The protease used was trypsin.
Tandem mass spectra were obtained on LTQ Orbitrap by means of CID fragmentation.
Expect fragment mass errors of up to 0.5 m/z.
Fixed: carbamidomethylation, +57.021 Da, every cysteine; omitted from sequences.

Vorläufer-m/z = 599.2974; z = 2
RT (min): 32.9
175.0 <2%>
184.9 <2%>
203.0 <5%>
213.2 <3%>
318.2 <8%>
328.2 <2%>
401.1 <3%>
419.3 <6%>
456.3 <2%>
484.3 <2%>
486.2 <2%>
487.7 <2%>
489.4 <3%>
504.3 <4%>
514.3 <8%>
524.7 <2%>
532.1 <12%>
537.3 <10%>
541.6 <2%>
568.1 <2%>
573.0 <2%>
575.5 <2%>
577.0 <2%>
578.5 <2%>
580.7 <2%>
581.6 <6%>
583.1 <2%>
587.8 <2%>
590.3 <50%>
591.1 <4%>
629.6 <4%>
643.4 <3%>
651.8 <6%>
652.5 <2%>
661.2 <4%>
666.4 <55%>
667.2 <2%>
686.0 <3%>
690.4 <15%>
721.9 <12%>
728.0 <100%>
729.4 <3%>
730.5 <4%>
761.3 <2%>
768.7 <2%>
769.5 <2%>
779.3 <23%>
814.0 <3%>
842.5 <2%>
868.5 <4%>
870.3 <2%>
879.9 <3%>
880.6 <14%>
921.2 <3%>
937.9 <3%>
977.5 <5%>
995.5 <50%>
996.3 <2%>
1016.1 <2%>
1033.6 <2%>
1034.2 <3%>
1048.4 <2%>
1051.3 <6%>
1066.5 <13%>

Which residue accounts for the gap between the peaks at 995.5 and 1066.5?
The residue mass of alanine (A) is 71.0, which matches the gap of 71.0.

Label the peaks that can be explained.
537.3: y4 | 666.4: y5 | 779.3: y6 | 880.6: y7 | 995.5: y8 | 1066.5: y9 | 203.0: b2 | 318.2: b3 | 419.3: b4 | 532.1: b5 | 661.2: b6 | 977.5: y8-H2O | 401.1: b4-H2O | 514.3: b5-H2O | 643.4: b6-H2O | 921.2: b8-NH3 | 590.3: prec-H2O++ | 996.3: y8 iso1

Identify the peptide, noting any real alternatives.
MADTIENYLK
Conf.: 0.99

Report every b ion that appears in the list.
b2, b3, b4, b5 and b6.

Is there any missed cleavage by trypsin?
None.

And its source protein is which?
Pyruvate:ferredoxin oxidoreductase (nifJ, A0A1F2PLS7, Acetobacterium wieringae), residues 885 to 894.